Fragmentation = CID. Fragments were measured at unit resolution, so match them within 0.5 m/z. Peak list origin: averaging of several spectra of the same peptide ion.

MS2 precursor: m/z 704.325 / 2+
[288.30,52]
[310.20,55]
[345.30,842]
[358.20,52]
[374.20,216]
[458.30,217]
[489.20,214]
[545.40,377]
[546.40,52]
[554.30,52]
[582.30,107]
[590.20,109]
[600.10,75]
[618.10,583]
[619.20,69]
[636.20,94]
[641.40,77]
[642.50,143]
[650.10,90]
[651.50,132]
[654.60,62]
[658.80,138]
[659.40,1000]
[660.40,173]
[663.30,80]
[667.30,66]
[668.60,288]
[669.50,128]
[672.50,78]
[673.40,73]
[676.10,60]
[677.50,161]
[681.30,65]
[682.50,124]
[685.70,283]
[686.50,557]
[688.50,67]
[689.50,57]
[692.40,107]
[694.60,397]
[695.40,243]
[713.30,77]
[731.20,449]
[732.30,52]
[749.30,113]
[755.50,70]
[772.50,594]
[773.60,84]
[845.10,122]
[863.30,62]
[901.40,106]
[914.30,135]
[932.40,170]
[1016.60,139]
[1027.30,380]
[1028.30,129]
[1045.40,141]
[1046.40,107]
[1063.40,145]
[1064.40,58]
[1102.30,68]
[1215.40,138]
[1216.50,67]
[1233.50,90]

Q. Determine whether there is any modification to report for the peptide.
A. Yes. Modification(s): oxidation on M3.

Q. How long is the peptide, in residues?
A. Residues: 12.

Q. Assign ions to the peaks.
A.
- y2, 288.30
- y3, 345.30
- y4, 458.30
- y5, 545.40
- y6, 659.40
- y7, 772.50
- y8, 901.40
- y9, 1016.60
- y10²⁺, 582.30
- b5, 636.20
- b6, 749.30
- b7, 863.30
- b9, 1063.40
- b11, 1233.50
- y6-H2O, 641.40
- y7-NH3, 755.50
- b3-H2O, 374.20
- b4-H2O, 489.20
- b5-H2O, 618.10
- b6-H2O, 731.20
- b8-H2O, 932.40
- b9-H2O, 1045.40
- y5 13C, 546.40
- y6 13C, 660.40
- y7 13C, 773.60
- b9 13C, 1064.40

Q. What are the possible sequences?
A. EDM[Oxidation]DEINSIGIR [0.99]

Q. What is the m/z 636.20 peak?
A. m/z 636.20 is identified as b5, representing the first 5 residues (EDMDE), charge 1+.

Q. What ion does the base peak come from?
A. m/z 659.40 = y6; the last 6 residues (NSIGIR), charge 1+.